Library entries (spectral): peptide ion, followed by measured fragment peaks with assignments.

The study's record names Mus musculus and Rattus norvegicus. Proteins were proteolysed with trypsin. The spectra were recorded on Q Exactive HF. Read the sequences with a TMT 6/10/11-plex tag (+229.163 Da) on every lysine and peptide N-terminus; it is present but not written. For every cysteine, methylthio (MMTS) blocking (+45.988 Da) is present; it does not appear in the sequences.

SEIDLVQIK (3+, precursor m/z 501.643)
173.149	2	?
176.159	2	?
188.159	3	?
196.143	4	?
197.127	8	?
214.154	2	?
228.133	3	internal VQ
229.117	2	internal ID
230.169	25	intact tag
248.179	2	?
289.206	4	a1
300.206	8	?
317.200	8	b1
331.252	2	?
375.269	1	?
376.273	52	y1
386.256	1	?
418.247	12	a2
445.236	1	?
446.242	29	b2
489.357	34	y2
531.331	4	a3
559.326	12	b3
599.408	3	y3-H2O
600.388	16	y3-NH3
602.366	4	?
617.415	27	y3
673.349	4	?
674.352	100	b4
681.447	2	?
716.481	2	y4
759.442	3	a5
787.435	46	b5
858.506	2	a6
886.504	10	b6
1014.561	3	b7
Assignment confidence: 99%

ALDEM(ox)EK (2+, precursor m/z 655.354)
110.071	1	?
158.091	1	?
173.149	2	?
175.118	4	?
188.159	3	?
230.169	31	intact tag
273.211	9	a1
301.205	10	b1
376.273	5	y1
386.294	1	a2
414.289	5	b2
505.314	2	y2
529.315	15	b3
580.336	3	?
588.352	1	y3-CH4SO
621.828	1	?
622.833	9	?
623.355	100	p-CH4SO 2+
646.348	5	p-H2O 2+
658.357	3	b4
717.396	4	y4-CH4SO
741.393	1	b5-CH4SO
781.396	1	y4
870.438	1	b6-CH4SO
888.439	1	?
945.502	1	y6-CH4SO
1016.538	3	?
1087.572	1	?
1088.578	5	?
1090.592	4	?
1091.589	5	?
1151.571	1	?
1152.579	3	?
1154.583	2	?
Assignment confidence: 99%

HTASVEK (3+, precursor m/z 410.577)
110.071	13	Imm-H
159.112	15	?
170.120	33	?
173.148	5	?
176.159	5	?
184.117	15	b1 2+
188.158	11	?
211.638	12	?
212.628	4	?
220.643	4	?
225.635	24	b2-H2O 2+
230.169	100	intact tag
234.640	21	b2 2+
247.156	5	?
256.161	4	?
261.155	3	b3-H2O 2+
270.159	5	b3 2+
295.665	9	?
304.669	16	b4-H2O 2+
313.674	11	b4 2+
339.233	15	a1
367.227	45	b1
376.273	56	y1
396.580	4	?
404.574	3	p-H2O 3+
424.247	10	?
447.309	4	?
450.264	4	b2-H2O
468.274	11	b2
487.305	13	y2-H2O
505.315	63	y2
521.298	4	b3-H2O
536.861	9	?
537.362	15	?
538.866	16	?
539.310	14	b3
604.383	13	y3
608.331	14	b4-H2O
626.342	18	b4
691.414	16	y4
Assignment confidence: 99%

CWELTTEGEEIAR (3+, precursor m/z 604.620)
141.065	6	?
158.091	11	y1-NH3
159.076	8	internal EG-CO
167.081	7	?
175.118	28	y1
185.091	12	internal TT-H2O
187.070	18	internal EG
197.127	8	internal LT-H2O
203.101	9	internal TT
215.138	9	internal LT
229.128	6	y2-NH3
230.169	45	intact tag
231.096	9	internal TE
241.080	9	internal EE-H2O
246.154	11	y2
259.091	7	internal EE
316.112	11	internal EGE
351.170	16	a1
359.210	6	?
359.238	14	y3
379.165	39	b1
430.249	7	?
488.281	14	y4
537.249	16	a2
544.290	31	?
565.243	19	b2
617.321	8	y5
657.373	18	?
666.289	18	a3
674.343	63	y6
694.285	100	b3
748.923	10	?
785.374	9	y7-H2O
803.385	23	y7
807.368	33	b4
890.404	9	b5-H2O
904.432	26	y8
908.419	9	b5
991.454	6	b6-H2O
1005.477	9	y9
Assignment confidence: 99%

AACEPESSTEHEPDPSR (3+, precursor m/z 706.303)
110.071	32	Imm-H
112.086	6	Imm-R-NH3
136.075	7	?
175.118	14	y1
185.091	9	internal PS
199.107	8	?
230.168	48	intact tag
267.107	10	internal EH
301.205	12	b1
342.175	14	y3-NH3
359.201	100	y3
372.242	18	b2
376.274	13	?
390.167	12	?
488.279	10	?
521.238	15	b3
560.726	11	?
561.356	11	?
571.280	15	y5
650.279	65	b4
774.320	20	?
876.377	13	b6
880.360	12	?
964.399	12	?
Assignment confidence: 99%

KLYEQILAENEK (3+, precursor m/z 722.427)
136.075	6	Imm-Y
173.149	8	?
175.118	12	?
188.158	10	?
230.169	100	intact tag
247.195	7	?
280.218	12	?
294.216	8	b1 2+
336.760	13	?
350.757	12	b2 2+
376.273	30	y1
384.186	6	?
418.291	12	?
432.287	10	b3 2+
482.812	15	?
496.810	31	b4 2+
505.319	15	y2
541.315	9	?
546.841	17	?
559.431	6	a1
560.839	65	b5 2+
587.425	16	b1
603.382	16	?
617.381	60	b6 2+
619.357	22	y3
673.922	39	b7 2+
690.897	10	?
691.394	90	?
709.441	22	b8 2+
716.754	20	p-NH3 3+
748.399	24	y4
773.962	12	b9 2+
819.437	40	y5
841.473	7	?
932.521	27	y6
992.612	8	b4
1004.575	9	?
1006.083	13	?
1045.596	6	y7
1120.673	7	b5
Assignment confidence: 99%